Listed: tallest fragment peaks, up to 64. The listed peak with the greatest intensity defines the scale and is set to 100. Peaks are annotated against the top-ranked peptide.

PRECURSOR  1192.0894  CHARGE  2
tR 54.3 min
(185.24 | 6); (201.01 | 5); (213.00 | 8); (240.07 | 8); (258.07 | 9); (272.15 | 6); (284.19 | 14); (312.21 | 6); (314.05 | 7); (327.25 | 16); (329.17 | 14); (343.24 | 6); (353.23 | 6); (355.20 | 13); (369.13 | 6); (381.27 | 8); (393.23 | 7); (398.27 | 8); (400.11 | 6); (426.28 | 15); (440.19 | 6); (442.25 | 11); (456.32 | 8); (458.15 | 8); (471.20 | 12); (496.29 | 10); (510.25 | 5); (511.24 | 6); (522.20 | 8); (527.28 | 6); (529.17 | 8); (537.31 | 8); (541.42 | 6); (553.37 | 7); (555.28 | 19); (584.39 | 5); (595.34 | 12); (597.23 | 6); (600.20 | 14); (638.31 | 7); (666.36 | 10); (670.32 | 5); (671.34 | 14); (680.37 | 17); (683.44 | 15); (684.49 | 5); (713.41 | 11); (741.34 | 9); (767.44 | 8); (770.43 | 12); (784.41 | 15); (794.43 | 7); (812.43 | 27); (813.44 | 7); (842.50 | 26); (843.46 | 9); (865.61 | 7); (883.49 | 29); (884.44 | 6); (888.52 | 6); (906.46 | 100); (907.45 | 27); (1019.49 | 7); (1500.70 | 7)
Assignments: 393.23 y3, 522.20 y4, 680.37 y6, 906.46 y8, 1019.49 y9, 1500.70 y14, 284.19 b3, 355.20 b4, 426.28 b5, 555.28 b6, 683.44 b7, 812.43 b8, 883.49 b9, 888.52 y8-H2O, 537.31 b6-H2O, 666.36 b7-NH3, 794.43 b8-H2O, 185.24 a2, 327.25 a4, 398.27 a5, 527.28 a6, 784.41 a8, 684.49 b7 isotope, 813.44 b8 isotope, 884.44 b9 isotope, 907.45 y8 isotope
Candidates:
  LVAAAEQEAPASPEIPEGTEM(+15.99)VK, probability 99%
Modifications: oxidation on M21 | Elemental formula: C102H167N25O38S | Theoretical neutral mass: 2382.1625 Da | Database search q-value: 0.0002

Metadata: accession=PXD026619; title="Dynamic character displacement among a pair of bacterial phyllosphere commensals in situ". Species listed for the study: Rhizobium sp. Leaf68 and Sphingomonas sp. Leaf257. The digesting enzyme was trypsin. Instrument: Orbitrap Fusion; fragmentation: HCD. Fragment tolerance: 0.5 m/z.